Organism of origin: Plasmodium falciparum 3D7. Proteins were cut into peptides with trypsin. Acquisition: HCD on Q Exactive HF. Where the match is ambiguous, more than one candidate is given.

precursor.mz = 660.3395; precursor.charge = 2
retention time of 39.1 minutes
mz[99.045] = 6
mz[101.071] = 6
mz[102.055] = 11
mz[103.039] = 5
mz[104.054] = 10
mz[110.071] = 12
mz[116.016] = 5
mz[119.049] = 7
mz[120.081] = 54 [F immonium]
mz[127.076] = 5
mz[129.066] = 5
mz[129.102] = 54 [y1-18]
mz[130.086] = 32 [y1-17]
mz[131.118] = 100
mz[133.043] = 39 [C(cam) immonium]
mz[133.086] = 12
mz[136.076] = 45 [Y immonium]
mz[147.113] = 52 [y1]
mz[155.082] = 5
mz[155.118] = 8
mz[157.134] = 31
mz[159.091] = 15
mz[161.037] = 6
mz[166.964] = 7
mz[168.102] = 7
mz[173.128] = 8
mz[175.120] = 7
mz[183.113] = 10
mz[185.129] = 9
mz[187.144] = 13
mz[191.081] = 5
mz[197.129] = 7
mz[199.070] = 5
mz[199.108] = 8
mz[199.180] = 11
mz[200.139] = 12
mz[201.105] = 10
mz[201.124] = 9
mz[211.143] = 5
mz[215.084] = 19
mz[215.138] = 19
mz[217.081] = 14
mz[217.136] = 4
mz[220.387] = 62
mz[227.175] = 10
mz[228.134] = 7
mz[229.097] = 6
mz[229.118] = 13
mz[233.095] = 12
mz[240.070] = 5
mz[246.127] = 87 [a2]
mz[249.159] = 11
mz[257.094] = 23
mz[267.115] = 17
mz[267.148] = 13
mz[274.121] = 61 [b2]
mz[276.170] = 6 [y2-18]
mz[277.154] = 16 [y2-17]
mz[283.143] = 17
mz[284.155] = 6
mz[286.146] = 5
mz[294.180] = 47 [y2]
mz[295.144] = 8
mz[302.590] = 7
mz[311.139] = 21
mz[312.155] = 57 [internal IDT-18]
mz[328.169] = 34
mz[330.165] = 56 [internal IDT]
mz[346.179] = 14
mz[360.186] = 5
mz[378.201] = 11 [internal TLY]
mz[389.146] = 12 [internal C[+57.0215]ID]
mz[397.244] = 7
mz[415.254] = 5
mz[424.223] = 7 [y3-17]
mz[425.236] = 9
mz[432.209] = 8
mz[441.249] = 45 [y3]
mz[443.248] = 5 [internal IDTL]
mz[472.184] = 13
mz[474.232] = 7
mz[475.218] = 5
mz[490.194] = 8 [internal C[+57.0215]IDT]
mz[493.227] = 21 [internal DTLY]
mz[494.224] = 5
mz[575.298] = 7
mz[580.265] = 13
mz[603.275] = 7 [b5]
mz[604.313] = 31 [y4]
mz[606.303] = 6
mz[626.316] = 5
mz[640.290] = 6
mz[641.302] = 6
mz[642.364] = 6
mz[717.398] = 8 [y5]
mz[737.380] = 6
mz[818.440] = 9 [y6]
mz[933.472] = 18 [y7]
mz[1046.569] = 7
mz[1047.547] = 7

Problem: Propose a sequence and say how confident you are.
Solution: IC[+57.0215]IDTLYFFK
Reliability: very strong, 99%

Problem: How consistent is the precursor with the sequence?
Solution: The mass error is +1.0 ppm, as the calculated m/z is 660.3388.

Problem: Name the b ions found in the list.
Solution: b2 and b5.